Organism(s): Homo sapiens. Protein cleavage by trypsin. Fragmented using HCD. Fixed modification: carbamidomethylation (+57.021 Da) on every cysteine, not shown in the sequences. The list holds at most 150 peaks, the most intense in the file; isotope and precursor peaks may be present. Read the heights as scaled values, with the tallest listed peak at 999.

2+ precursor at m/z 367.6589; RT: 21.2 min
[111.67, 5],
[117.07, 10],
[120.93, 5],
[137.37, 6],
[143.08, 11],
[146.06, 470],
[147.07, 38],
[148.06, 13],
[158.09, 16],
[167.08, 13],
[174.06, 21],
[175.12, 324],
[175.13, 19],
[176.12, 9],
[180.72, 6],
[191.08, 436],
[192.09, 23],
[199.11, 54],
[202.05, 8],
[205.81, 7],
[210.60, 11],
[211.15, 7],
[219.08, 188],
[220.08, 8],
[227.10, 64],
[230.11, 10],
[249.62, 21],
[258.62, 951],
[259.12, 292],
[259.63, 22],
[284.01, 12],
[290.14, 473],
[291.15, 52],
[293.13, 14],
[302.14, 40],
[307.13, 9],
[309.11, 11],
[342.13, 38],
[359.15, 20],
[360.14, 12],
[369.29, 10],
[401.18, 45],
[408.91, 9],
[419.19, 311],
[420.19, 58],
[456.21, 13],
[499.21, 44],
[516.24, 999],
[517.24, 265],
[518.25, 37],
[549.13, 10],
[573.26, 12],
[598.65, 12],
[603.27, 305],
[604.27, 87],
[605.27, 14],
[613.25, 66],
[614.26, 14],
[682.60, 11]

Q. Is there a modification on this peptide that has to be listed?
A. The answer is no.

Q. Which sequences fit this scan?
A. MSPEDR
Chance of being right: 99%
Other candidates: none

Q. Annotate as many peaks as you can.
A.
* 175.12 = y1
* 290.14 = y2
* 419.19 = y3
* 516.24 = y4
* 258.62 = y4 2+
* 603.27 = y5
* 302.14 = y5 2+
* 219.08 = b2
* 158.09 = y1-NH3
* 401.18 = y3-H2O
* 499.21 = y4-NH3
* 249.62 = y4-H2O 2+
* 293.13 = y5-H2O 2+
* 191.08 = a2
* 199.11 = internal PE-CO
* 227.10 = internal PE
* 342.13 = internal PED
* 176.12 = y1 isotope
* 192.09 = a2 isotope
* 220.08 = b2 isotope
* 259.12 = y4 2+ isotope
* 259.63 = y4 2+ 2nd isotope
* 291.15 = y2 isotope
* 420.19 = y3 isotope
* 517.24 = y4 isotope
* 518.25 = y4 2nd isotope
* 604.27 = y5 isotope
* 605.27 = y5 2nd isotope

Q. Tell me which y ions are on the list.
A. y1, y2, y3, y4 and y5.

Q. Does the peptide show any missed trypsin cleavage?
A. None present.

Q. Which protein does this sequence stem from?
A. Ubiquitin carboxyl-terminal hydrolase isozyme L1 (UCHL1, P09936), residues 124 to 129.